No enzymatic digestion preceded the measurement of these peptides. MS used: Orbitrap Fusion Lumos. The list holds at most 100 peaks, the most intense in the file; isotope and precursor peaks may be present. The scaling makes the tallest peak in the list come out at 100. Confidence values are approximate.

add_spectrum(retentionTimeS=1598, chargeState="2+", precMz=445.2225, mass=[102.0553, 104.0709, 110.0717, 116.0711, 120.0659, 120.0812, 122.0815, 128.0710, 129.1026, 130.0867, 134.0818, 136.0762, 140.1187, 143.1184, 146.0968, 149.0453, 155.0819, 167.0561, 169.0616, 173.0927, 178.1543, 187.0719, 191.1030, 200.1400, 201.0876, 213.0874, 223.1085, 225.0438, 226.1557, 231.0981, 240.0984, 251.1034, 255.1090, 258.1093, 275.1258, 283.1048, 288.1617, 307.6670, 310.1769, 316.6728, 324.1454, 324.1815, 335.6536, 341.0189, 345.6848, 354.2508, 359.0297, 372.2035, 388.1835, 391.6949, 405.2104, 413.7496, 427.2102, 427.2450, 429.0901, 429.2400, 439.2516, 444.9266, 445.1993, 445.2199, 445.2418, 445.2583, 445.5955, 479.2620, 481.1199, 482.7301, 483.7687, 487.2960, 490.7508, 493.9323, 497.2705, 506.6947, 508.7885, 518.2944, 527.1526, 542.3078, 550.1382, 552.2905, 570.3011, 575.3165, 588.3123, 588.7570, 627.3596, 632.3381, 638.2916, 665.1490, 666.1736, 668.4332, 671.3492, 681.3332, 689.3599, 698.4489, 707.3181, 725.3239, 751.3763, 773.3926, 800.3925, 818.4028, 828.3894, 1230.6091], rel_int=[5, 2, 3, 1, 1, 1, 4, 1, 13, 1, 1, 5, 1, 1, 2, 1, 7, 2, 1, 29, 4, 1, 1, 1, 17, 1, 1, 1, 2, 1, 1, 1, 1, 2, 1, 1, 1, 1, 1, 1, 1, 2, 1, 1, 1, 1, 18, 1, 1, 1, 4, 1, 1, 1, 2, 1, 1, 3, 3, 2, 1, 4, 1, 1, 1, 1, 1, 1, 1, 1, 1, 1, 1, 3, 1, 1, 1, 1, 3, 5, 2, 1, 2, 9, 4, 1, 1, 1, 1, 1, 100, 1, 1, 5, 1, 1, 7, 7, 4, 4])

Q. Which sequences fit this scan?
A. AEGGGLRET - 99%

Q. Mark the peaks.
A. {"102.0553": "y_1-H2O", "120.0659": "y_1", "169.0616": "internal EG-H2O", "173.0927": "a_2", "187.0719": "internal EG", "201.0876": "b_2", "231.0981": "y_2-H2O", "240.0984": "b_3-H2O", "258.1093": "b_3", "288.1617": "y_5^2+", "307.6670": "y_6-H2O^2+", "316.6728": "y_6^2+", "388.1835": "y_3-NH3", "405.2104": "y_3", "518.2944": "y_4", "575.3165": "y_5", "632.3381": "y_6", "671.3492": "y_7-H2O", "689.3599": "y_7", "800.3925": "y_8-H2O", "818.4028": "y_8"}

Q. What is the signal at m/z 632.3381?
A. m/z 632.3381: y_6, the last 6 residues (GGLRET), charge 1+.

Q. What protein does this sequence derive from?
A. RNA exonuclease 1 homolog (REXO1, Q8N1G1), residues 329 to 337.